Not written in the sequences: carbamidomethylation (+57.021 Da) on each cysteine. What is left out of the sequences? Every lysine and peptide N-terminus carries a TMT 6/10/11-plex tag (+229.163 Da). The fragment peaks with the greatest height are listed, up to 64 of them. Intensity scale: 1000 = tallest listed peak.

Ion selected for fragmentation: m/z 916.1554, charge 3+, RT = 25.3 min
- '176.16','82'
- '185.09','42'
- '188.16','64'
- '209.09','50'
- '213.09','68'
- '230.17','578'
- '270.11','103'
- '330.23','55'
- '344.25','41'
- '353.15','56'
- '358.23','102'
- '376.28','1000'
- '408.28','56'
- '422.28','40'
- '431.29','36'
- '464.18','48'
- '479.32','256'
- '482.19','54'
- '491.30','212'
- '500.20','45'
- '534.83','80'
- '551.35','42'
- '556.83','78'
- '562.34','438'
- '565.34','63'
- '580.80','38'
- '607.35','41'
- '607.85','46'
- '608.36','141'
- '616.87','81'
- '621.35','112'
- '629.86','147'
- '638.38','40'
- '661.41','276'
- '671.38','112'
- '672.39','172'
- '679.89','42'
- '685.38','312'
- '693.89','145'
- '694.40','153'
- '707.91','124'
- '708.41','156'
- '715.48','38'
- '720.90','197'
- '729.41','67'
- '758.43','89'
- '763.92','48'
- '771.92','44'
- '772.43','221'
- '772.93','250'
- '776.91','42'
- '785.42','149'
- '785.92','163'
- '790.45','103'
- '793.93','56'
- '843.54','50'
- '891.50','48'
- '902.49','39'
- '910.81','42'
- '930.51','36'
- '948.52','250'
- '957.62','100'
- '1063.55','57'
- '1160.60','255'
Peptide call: QKQR[Deamidated]EEQAEPDGTEVADK
Probability correct: 0.90
Mods: citrullination on R4
Molecular formula: C107[13C]12H195N28[15N]3O42
Calculated monoisotopic mass: 2745.4390 Da
Error: +2.0 ppm
Backbone bonds with an ion: 16 of 17
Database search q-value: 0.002
Observed mass: 2745.444 Da
Residues whose order the peaks leave open: R4-E5
Ions assigned:
- '176.16','82' ?
- '185.09','42' int. PD-CO
- '188.16','64' ?
- '209.09','50' ?
- '213.09','68' int. PD
- '230.17','578' tag ion
- '270.11','103' int. PDG
- '330.23','55' a1+
- '344.25','41' ?
- '353.15','56' ?
- '358.23','102' b1+
- '376.28','1000' y1+
- '408.28','56' ?
- '422.28','40' b3++
- '431.29','36' ?
- '464.18','48' ?
- '479.32','256' ?
- '482.19','54' ?
- '491.30','212' y2+
- '500.20','45' int. PDGTE
- '534.83','80' ?
- '551.35','42' ?
- '556.83','78' b5-NH3++
- '562.34','438' y3+
- '565.34','63' b5++
- '580.80','38' y9++
- '607.35','41' ?
- '607.85','46' ?
- '608.36','141' ?
- '616.87','81' ?
- '621.35','112' b6-NH3++
- '629.86','147' b6++
- '638.38','40' ?
- '661.41','276' y4+
- '671.38','112' ?
- '672.39','172' ?
- '679.89','42' ?
- '685.38','312' b7-NH3++
- '693.89','145' b7++
- '694.40','153' b7++ 13C
- '707.91','124' ?
- '708.41','156' ?
- '715.48','38' b2+
- '720.90','197' b8-NH3++
- '729.41','67' b8++
- '758.43','89' ?
- '763.92','48' ?
- '771.92','44' ?
- '772.43','221' ?
- '772.93','250' ?
- '776.91','42' ?
- '785.42','149' b9-NH3++
- '785.92','163' b9-NH3++ 13C
- '790.45','103' y5+
- '793.93','56' b9++
- '843.54','50' b3+
- '891.50','48' y6+
- '902.49','39' ?
- '910.81','42' ?
- '930.51','36' y7-H2O+
- '948.52','250' y7+
- '957.62','100' ?
- '1063.55','57' y8+
- '1160.60','255' y9+

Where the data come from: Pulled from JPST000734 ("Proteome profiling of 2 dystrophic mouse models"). Organism of origin: Mus musculus. Recorded for this sample: strain: C57BL/6 background; material: tibialis anterior muscle; health: mixed: healthy and Duchenne muscular dystrophy models; multiplexed genotypes: wild type, mdx, mdx52 (3 mice each); fraction: IEF fraction 27. Protein cleavage by trypsin. The measurements used Q Exactive as the mass spectrometer and HCD for fragmentation.